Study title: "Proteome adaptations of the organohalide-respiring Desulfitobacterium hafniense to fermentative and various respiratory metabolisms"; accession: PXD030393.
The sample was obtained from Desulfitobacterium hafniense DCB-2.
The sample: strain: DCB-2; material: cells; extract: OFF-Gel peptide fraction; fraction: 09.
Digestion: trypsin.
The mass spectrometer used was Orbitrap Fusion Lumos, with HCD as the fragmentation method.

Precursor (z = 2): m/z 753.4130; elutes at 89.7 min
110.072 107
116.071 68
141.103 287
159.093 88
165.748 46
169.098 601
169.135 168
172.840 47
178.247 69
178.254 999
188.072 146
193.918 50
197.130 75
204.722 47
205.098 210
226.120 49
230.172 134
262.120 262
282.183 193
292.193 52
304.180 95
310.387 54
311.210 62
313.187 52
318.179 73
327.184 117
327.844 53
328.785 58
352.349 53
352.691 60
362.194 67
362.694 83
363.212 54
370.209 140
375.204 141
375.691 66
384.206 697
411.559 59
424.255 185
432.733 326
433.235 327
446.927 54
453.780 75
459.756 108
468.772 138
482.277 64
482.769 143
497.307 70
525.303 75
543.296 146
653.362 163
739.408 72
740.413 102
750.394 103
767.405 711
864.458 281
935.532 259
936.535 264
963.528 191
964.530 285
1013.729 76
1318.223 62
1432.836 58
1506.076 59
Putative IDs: {"(+229.16)-GHTQNPVPALGW": 0.99}
PTMs: a TMT 6/10/11-plex tag on the N-terminus | Molecular formula: C66[13C]4H105N18[15N]O18 | Theoretical neutral mass: 1504.7990 Da | Mass error: +8.3 ppm | Matched intensity: 42% | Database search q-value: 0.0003 | Protein match: Metalloenzyme domain protein (Dhaf_0228, B8G0M7) | Precursor neutral mass: 1504.811 Da | Termini: one end was not made by the enzyme
Peaks accounted for: 110.072 -> imm(H) | 159.093 -> imm(W) | 205.098 -> y1 | 230.172 -> intact tag | 262.120 -> y2 | 282.183 -> internal PAL | 375.204 -> y3 | 424.255 -> b2 | 432.733 -> b6++ | 433.235 -> b6++ 13C | 497.307 -> a3 | 525.303 -> b3 | 543.296 -> y5 | 653.362 -> b4 | 739.408 -> a5 | 767.405 -> b5 | 864.458 -> b6 | 935.532 -> a7 | 936.535 -> a7 13C | 963.528 -> b7